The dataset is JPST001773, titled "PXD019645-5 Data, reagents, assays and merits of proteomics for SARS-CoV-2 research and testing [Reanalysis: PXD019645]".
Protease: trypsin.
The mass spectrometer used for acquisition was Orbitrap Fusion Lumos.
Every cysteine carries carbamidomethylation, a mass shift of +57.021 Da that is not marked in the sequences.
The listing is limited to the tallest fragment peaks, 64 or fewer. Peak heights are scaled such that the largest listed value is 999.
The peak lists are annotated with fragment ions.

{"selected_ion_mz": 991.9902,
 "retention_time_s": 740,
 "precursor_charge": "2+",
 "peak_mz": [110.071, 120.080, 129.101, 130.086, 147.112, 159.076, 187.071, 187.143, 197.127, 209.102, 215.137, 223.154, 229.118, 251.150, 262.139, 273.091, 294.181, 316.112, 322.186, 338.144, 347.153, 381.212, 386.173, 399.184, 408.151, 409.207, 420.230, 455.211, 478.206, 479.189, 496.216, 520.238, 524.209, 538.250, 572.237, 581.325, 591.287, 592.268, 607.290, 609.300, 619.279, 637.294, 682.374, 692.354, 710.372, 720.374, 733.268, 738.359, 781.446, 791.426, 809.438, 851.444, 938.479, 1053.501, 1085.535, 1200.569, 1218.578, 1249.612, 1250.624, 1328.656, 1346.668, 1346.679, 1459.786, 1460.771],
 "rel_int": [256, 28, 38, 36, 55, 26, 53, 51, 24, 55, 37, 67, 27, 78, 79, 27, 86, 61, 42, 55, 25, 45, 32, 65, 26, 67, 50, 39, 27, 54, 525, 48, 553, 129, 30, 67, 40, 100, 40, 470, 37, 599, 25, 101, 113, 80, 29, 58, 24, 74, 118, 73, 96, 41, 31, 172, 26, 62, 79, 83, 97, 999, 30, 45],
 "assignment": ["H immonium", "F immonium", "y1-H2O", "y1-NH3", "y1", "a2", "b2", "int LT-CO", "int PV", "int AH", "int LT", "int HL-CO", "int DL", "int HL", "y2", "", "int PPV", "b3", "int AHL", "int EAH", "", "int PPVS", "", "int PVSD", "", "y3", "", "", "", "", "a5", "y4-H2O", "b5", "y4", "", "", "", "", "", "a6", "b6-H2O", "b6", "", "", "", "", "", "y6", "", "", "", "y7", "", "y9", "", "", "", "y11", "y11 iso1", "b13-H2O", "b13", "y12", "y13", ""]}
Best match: GEEAHLPPVSDLTVEFDK
Confidence: 99%
Also possible: none in contention
Calculated monoisotopic mass: 1981.9633 Da
Intensity explained: 78%
Bond coverage: 13 of 17
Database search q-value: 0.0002
Residues whose order the peaks leave open: G1-E2, A4-H5, P8-V9, S10-D11